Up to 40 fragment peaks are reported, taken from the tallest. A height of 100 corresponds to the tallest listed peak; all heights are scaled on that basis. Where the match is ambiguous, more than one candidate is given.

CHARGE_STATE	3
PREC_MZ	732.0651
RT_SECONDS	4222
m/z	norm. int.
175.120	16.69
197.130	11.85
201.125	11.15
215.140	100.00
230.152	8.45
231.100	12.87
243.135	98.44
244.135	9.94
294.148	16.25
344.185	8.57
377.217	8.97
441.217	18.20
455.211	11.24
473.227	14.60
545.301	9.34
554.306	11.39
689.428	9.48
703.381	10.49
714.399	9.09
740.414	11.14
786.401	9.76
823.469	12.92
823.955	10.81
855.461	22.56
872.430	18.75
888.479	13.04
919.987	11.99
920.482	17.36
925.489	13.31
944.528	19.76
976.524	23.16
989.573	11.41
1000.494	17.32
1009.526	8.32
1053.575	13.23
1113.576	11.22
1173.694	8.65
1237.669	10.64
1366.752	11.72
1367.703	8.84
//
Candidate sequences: {"LQ[Deamidated]LETEIEALKEELLFM[Oxidation]K": 0.98}
Monoisotopic mass: 2193.1490 Da; Backbone bonds with an ion: 11 of 17; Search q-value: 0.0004; From protein: Keratin, type I cytoskeletal 18 (KRT18, P05783); Location: 197-214; Species: Homo sapiens
Peak assignments:
a2 215.140
y2-CH4SO 230.152
int. ET 231.100
b2 243.135
y2 294.148
int. LET 344.185
y3-CH4SO 377.217
y3 441.217
int. Q[Deamidated]LET 473.227
y4 554.306
y12 2+ 740.414
y14 2+ 855.461
y15 2+ 919.987
y15 2+ isotope 920.482
y7 925.489
y16-CH4SO 2+ 944.528
y16 2+ 976.524
y8-CH4SO 989.573
y8 1053.575
y10-CH4SO 1173.694
y10 1237.669
y11 1366.752

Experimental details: The sample comes from Homo sapiens. Sample conditions: material: kidney biopsy, formalin-fixed paraffin-embedded; clinical group: focal segmental glomerulosclerosis (children). Digestion of the proteins employed trypsin. The peptide ions were fragmented by HCD; the mass spectrometer was Q Exactive HF.